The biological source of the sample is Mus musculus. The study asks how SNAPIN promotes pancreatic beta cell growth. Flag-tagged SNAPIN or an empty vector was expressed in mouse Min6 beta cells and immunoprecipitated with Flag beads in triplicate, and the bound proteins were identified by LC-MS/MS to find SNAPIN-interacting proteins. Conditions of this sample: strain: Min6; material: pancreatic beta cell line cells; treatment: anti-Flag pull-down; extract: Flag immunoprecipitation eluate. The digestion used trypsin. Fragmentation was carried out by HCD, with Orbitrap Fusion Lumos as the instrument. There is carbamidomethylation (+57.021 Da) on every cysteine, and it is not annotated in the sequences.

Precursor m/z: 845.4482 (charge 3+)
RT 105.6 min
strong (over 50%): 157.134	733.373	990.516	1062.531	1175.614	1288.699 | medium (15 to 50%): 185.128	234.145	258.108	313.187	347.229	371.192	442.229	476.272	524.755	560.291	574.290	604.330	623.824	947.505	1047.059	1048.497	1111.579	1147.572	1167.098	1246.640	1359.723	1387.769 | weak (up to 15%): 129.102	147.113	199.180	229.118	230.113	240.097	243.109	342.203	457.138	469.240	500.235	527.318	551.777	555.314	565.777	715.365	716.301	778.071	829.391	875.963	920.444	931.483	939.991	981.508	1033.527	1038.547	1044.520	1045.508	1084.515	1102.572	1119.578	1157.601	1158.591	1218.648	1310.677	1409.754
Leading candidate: unknown